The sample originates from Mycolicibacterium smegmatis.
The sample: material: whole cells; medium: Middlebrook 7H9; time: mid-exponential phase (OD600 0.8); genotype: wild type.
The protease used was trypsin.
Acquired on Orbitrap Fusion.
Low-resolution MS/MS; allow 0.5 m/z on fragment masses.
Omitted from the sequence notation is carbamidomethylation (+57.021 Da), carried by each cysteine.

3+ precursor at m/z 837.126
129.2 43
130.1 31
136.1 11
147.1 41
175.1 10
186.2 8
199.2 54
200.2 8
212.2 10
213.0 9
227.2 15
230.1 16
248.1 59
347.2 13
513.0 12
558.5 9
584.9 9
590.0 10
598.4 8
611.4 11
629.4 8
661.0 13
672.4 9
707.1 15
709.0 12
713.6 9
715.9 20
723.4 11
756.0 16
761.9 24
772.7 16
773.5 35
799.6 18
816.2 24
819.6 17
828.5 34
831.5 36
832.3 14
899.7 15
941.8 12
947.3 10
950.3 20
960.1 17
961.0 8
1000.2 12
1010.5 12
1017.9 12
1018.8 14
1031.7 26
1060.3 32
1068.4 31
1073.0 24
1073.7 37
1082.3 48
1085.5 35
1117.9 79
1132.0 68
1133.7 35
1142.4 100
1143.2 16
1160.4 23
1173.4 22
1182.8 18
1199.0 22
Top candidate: IINNGSLSAHRPRPNSLAYTVTK
Estimated confidence: near certain, 99%
Lower-ranked matches: nothing close
Formula: C109H181N35O33; Explained intensity: 49%; Cleavages seen: 10 of 22; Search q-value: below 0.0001; Source protein: Short-chain dehydrogenase/reductase SDR (MSMEG_2019, A0QTZ4); Protein positions: 135-157; Organism: Mycolicibacterium smegmatis; Observed mass: 2508.356 Da
Interpreted peaks: 1142.4: y21++ | 1132.0: b21++ | 248.1: y2 | 199.2: a2 | 1082.3: b20++ | 129.2: y1-H2O | 147.1: y1 | 831.5: precursor-H2O+++ | 1085.5: y20++ | 1031.7: b19++ | 1073.0: b20-H2O++ | 761.9: y21+++ | 1199.0: y22++ | 950.3: b18++ | 799.6: y22+++ or b8 | 230.1: y2-H2O | 227.2: b2 | 899.7: y16++ | 347.2: y3 | 709.0: b13++ | 136.1: immonium Y | 611.4: y5